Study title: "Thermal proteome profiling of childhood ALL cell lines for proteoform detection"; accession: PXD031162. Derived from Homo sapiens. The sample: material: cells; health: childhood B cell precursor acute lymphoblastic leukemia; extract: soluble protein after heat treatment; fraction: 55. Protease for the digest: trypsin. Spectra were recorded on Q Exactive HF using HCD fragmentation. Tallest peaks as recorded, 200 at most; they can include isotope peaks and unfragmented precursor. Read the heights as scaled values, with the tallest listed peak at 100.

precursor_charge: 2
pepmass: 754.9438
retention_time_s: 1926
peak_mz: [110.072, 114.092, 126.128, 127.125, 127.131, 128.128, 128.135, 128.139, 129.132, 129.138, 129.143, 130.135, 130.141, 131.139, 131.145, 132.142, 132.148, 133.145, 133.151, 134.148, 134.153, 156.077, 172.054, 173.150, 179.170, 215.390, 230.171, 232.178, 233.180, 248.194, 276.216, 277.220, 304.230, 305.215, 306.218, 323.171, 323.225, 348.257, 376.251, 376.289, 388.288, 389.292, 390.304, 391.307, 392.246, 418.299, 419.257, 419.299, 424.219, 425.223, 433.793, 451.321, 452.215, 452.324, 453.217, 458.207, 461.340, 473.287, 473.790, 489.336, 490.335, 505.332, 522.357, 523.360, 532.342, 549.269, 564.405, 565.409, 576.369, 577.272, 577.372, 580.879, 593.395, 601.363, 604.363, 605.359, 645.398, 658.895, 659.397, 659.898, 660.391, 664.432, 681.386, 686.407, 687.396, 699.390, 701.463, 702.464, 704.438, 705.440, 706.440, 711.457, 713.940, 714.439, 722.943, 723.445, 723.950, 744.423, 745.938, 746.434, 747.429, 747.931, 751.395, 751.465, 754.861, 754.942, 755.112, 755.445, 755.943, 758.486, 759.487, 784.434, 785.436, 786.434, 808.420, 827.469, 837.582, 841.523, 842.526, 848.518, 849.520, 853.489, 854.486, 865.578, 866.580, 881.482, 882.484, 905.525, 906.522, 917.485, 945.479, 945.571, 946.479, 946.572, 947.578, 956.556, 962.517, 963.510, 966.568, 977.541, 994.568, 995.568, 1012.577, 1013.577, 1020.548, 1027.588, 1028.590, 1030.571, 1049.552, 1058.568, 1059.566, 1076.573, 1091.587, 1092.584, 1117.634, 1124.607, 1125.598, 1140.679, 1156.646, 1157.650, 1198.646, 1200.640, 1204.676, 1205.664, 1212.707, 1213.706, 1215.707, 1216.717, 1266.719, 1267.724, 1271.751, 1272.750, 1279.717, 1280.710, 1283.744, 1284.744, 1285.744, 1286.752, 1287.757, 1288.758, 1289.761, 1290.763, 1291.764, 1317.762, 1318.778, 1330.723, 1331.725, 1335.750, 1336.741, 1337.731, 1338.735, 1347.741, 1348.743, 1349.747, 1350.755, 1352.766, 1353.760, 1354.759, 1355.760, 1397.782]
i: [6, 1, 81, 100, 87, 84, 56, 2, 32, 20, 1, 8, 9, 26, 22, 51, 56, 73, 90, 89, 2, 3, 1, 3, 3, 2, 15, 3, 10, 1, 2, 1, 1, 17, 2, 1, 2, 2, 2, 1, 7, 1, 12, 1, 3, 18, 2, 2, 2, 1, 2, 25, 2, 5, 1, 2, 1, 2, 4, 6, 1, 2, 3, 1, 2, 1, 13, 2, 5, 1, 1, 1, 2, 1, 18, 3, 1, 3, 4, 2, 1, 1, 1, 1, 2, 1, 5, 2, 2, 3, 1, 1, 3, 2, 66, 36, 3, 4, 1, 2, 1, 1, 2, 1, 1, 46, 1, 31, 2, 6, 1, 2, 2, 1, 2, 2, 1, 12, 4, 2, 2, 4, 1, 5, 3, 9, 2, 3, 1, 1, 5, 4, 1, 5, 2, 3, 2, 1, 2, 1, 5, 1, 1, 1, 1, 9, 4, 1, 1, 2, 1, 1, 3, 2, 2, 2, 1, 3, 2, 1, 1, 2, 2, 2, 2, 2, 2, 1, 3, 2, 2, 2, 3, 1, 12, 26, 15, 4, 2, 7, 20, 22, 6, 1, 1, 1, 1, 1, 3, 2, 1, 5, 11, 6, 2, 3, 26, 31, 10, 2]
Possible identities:
#1 (+304.21)-IADM(+15.99)GHLK(+304.21): 99%
Theoretical neutral mass: 1507.8678 Da
Explained intensity: 75%
Bond coverage: 7 of 7
From protein: Proliferating cell nuclear antigen (PCNA, P12004)
Protein positions: 241-248
Protein's organism: Homo sapiens
Order taken from the database: none
Fragment matches: 110.072 -> immonium H; 126.128 -> tag reporter; 127.125 -> tag reporter; 127.131 -> tag reporter; 128.128 -> tag reporter; 128.135 -> tag reporter; 128.139 -> tag reporter; 129.132 -> tag reporter; 129.138 -> tag reporter; 129.143 -> tag reporter; 130.135 -> tag reporter; 130.141 -> tag reporter; 131.139 -> tag reporter; 131.145 -> tag reporter; 132.142 -> tag reporter; 132.148 -> tag reporter; 133.145 -> tag reporter; 133.151 -> tag reporter; 134.148 -> tag reporter; 134.153 -> tag reporter; 305.215 -> cleaved tag; 306.218 -> cleaved tag iso1; 390.304 -> a1; 391.307 -> a1 iso1; 418.299 -> b1; 419.299 -> b1 iso1; 451.321 -> y1; 452.324 -> y1 iso1; 461.340 -> a2; 489.336 -> b2; 490.335 -> b2 iso1; 564.405 -> y2; 565.409 -> y2 iso1; 576.369 -> a3; 577.372 -> a3 iso1; 604.363 -> b3; 687.396 -> b4-64; 701.463 -> y3; 702.464 -> y3 iso1; 722.943 -> p-64(2+); 723.445 -> p-64(2+) iso1; 723.950 -> p-64(2+) iso2; 744.423 -> b5-64; 745.938 -> p-18(2+); 746.434 -> p-17(2+); 751.395 -> b4; 754.942 -> p(2+); 755.445 -> p(2+) iso1; 755.943 -> p(2+) iso2; 758.486 -> y4; 759.487 -> y4 iso1; 808.420 -> b5; 841.523 -> y5-64; 842.526 -> y5-64 iso1; 881.482 -> b6-64; 882.484 -> b6-64 iso1; 905.525 -> y5; 906.522 -> y5 iso1; 917.485 -> a6; 945.479 -> b6; 946.479 -> b6 iso1; 956.556 -> y6-64; 994.568 -> b7-64; 995.568 -> b7-64 iso1; 1020.548 -> y6; 1027.588 -> y7-64; 1028.590 -> y7-64 iso1; 1030.571 -> a7; 1058.568 -> b7; 1059.566 -> b7 iso1; 1091.587 -> y7; 1092.584 -> y7 iso1
Probably mixed in: (+304.21)-AGK(+304.21)PPGAEPPSAAAK(+304.21) (3+, m/z 754.45): 522.357 -> y2; 593.395 -> y3; 664.432 -> y4; 751.465 -> y5; 848.518 -> y6; 865.578 -> b3; 945.571 -> y7